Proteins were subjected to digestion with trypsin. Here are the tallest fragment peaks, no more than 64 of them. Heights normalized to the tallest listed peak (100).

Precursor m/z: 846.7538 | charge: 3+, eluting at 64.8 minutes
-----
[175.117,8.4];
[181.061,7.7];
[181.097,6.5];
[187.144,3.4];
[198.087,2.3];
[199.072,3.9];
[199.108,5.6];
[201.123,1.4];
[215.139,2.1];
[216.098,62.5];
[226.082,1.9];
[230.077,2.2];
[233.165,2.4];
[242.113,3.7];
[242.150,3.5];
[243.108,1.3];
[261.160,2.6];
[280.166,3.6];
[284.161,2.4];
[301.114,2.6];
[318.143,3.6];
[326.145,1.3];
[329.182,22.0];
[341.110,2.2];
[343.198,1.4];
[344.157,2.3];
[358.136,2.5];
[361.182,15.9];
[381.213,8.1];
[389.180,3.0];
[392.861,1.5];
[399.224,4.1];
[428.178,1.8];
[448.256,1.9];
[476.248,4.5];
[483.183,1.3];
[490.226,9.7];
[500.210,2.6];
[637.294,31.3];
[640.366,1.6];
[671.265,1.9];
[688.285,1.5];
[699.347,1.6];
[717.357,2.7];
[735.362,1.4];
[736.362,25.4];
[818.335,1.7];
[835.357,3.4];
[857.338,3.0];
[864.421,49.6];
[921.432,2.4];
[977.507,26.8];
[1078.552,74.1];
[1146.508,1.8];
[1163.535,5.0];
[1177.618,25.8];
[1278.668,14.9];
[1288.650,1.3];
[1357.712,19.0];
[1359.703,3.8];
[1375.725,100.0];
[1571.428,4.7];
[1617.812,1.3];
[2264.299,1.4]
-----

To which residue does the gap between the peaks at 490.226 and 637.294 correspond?
The gap comes to 147.068. The residue that fits is phenylalanine (F), residue mass 147.068.

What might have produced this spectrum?
SQIFSTAADNQPTVTIQVFEGER (near certain)

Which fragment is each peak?
1375.725 -> y12; 1078.552 -> y9; 216.098 -> b2; 864.421 -> y7; 637.294 -> y5; 977.507 -> y8; 1177.618 -> y10; 736.362 -> y6; 329.182 -> b3; 1357.712 -> y12-H2O; 361.182 -> y3; 1278.668 -> y11; 490.226 -> y4; 175.117 -> y1; 181.097 -> y3++; 199.108 -> internal-PT; 1163.535 -> b11; 476.248 -> b4; 399.224 -> internal-PTVT; 199.072 -> b2-NH3; 242.150 -> internal-QI; 187.144 -> internal-TI-CO; 717.357 -> b7-H2O; 301.114 -> internal-ADN; 261.160 -> internal-IF; 358.136 -> internal-DNQ; 921.432 -> b9; 233.165 -> internal-IF-CO; 198.087 -> b2-H2O; 344.157 -> y3-NH3; 230.077 -> internal-DN; 215.139 -> internal-TI; 448.256 -> a4; 1146.508 -> b11-NH3; 640.366 -> internal-PTVTIQ; 735.362 -> b7; 201.123 -> internal-TV; 343.198 -> internal-TIQ; 243.108 -> internal-NQ; 1617.812 -> y14

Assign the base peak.
The ion y12 accounts for m/z 1375.725: the last 12 residues (PTVTIQVFEGER), charge 1+.

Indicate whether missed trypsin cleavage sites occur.
None were missed.

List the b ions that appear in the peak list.
b2, b3, b4, b7, b9 and b11.